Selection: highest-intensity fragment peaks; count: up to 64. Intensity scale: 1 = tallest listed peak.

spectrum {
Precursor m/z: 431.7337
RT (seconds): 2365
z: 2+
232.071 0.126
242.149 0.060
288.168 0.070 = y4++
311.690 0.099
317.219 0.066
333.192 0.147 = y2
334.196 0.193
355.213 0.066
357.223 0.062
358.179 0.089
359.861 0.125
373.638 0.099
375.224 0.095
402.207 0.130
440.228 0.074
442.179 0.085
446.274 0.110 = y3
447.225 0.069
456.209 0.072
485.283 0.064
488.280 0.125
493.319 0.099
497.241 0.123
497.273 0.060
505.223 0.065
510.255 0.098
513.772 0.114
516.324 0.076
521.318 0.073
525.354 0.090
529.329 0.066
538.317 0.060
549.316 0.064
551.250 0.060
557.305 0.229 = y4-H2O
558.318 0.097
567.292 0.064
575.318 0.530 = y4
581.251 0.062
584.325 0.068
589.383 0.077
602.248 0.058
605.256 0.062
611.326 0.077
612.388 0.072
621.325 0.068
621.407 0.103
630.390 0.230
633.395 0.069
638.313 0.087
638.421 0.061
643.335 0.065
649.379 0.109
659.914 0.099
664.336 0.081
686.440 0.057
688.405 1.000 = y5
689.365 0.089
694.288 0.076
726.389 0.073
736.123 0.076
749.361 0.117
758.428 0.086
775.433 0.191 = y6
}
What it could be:
* SSLEIWK - fairly confident
Theoretical neutral mass: 861.4596 Da | Error: -7.8 ppm | Bond coverage: 5 of 6 | Source protein: Small ribosomal subunit protein uS7 (rpsG, A0A076IUG9) | Species: Phocaeicola dorei | Measured neutral mass: 861.453 Da

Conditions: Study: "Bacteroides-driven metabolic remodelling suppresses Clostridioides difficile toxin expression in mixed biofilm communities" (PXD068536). Source species: Phocaeicola dorei CL02T00C15. The study asks how Bacteroides species change Clostridioides difficile toxin expression in mixed biofilms. Proteomics compares Phocaeicola (Bacteroides) dorei biofilms grown alone with biofilms co-cultured with C. difficile, three biological replicates each. enzyme=trypsin. These spectra were measured on timsTOF Pro.